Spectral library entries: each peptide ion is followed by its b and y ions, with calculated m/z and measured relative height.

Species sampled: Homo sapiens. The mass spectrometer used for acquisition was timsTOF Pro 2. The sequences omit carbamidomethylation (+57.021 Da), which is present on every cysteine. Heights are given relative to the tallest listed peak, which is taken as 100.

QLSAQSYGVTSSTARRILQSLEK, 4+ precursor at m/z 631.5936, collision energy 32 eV
329.182 (57.03) <b3>
400.219 (63.48) <b4>
528.278 (48.07) <b5>
701.412 (88.48) <y12^2>
769.384 (100.00) <b15^2>
795.452 (67.29) <y14^2>
830.498 (43.58) <y7>
835.394 (62.16) <b8>
873.497 (89.11) <y16^2>
955.029 (66.02) <y17^2>
998.545 (89.11) <y18^2>
1062.574 (56.40) <y19^2>
1068.064 (67.29) <b20^2>
1098.093 (89.75) <y20^2>

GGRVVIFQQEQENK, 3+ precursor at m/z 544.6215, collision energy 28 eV
291.690 (17.41) <b6^2>
370.220 (18.57) <b4>
390.198 (15.54) <y3>
429.253 (32.01) <b8^2>
452.212 (29.47) <y7^2>
469.288 (48.27) <b5>
518.257 (17.64) <y4>
525.746 (34.11) <y8^2>
582.372 (100.00) <b6>
647.299 (28.08) <y5>
686.354 (23.44) <b12^2>
729.441 (60.79) <b7>
775.358 (37.13) <y6>
857.499 (18.80) <b8>
903.417 (22.28) <y7>
985.558 (10.21) <b9>
1050.485 (12.30) <y8>
1114.600 (11.83) <b10>
1242.659 (9.52) <b11>

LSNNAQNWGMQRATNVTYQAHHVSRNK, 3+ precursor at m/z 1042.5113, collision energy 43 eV
417.257 (82.18) <y3>
538.789 (100.00) <y9^2>
620.321 (88.38) <y10^2>
736.347 (44.97) <b13^2>
777.400 (47.29) <y13^2>
928.427 (72.85) <b8>
948.512 (62.79) <y8>
1005.522 (77.54) <y17^2>
1099.553 (46.51) <y19^2>
1355.139 (31.01) <b24^2>
1406.184 (16.28) <y24^2>